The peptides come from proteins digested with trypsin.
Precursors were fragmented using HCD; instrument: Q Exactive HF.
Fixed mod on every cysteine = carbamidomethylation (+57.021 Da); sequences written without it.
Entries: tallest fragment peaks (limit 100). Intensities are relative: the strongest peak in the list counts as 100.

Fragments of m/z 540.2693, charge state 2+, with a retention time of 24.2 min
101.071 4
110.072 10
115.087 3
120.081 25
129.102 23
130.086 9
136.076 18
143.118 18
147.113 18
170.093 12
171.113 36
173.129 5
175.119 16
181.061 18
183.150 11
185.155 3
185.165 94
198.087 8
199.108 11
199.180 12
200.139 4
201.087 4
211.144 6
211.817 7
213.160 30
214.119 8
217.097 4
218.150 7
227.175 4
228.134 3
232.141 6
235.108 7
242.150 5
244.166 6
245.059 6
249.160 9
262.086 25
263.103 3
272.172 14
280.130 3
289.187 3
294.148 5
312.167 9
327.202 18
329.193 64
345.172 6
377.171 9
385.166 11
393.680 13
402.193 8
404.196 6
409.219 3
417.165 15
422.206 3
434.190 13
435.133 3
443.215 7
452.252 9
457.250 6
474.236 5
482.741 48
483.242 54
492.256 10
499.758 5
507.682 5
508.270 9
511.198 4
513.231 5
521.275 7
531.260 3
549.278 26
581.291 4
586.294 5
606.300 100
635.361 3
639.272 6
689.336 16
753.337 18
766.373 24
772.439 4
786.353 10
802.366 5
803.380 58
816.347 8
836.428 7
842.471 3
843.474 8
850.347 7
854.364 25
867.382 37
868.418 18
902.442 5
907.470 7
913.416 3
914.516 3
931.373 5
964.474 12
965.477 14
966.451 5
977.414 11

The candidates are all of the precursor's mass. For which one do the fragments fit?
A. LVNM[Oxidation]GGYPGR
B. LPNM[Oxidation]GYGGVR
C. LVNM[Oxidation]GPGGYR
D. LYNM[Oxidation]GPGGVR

Answer: A, LVNM[Oxidation]GGYPGR. Matching b and y ions: 15 for A, 3 for B, 12 for C and 6 for D.

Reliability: near certain, 99%
Fragment matches: 136.076 immonium Y, 175.119 y_1, 185.165 a_2, 213.160 b_2, 232.141 y_2, 262.086 internal M[Oxidation]GG, 312.167 y_3-NH3, 327.202 b_3, 329.193 y_3, 345.172 y_7-CH4SO++, 377.171 y_7++, 402.193 y_8-CH4SO++, 434.190 y_8++, 474.236 b_4, 492.256 y_4, 508.270 parent-CH4SO++, 531.260 b_5, 549.278 y_5, 606.300 y_6, 689.336 y_7-CH4SO, 753.337 y_7, 803.380 y_8-CH4SO, 850.347 y_8-NH3, 867.382 y_8, 902.442 y_9-CH4SO, 966.451 y_9